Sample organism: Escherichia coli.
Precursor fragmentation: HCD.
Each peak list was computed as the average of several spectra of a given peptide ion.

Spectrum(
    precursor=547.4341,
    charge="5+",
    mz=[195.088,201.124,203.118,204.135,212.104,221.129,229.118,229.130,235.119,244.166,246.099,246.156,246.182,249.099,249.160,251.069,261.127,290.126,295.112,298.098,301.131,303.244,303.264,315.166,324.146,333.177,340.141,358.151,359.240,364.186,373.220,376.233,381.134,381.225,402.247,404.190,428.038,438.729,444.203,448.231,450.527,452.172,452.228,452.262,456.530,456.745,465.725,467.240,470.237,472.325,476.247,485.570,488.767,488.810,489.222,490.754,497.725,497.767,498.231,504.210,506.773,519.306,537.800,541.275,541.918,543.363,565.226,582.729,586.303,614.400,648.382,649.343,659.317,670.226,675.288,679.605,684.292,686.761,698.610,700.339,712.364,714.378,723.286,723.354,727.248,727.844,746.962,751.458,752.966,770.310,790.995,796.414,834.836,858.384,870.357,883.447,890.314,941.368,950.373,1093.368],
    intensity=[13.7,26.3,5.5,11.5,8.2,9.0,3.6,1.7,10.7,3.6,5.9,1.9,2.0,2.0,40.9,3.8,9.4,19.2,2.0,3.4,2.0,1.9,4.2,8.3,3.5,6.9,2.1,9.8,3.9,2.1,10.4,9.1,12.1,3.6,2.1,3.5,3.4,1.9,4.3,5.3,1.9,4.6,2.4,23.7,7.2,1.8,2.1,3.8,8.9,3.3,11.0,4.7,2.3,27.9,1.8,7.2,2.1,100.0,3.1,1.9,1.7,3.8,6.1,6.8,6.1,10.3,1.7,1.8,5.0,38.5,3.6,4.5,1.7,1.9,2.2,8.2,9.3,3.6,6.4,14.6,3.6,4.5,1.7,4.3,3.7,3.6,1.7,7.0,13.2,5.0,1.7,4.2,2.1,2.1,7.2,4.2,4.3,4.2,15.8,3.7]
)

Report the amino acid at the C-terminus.
K = lysine.

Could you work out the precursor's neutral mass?
Mass (neutral) 2732.134 Da, computed as (m/z − 1.00728) × 5.

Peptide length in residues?
It contains 23 residues.

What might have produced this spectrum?
- SLYLYGHC(cam)AEGDC(cam)REDEHAHEGK	99%

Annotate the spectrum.
204.135 → y2
333.177 → y3
470.237 → y4
541.275 → y5
404.190 → y7^2
684.292 → y11^2
456.530 → y11^3
770.310 → y13^2
834.836 → y14^2
870.357 → y15^2
950.373 → y16^2
679.605 → y17^3
698.610 → y18^3
752.966 → y19^3
201.124 → b2
364.186 → b3
497.725 → b8^2
315.166 → y3-H2O
452.228 → y4-H2O
675.288 → y11-H2O^2
941.368 → y16-H2O^2
358.151 → internal YGH

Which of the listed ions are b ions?
b2, b3 and b8.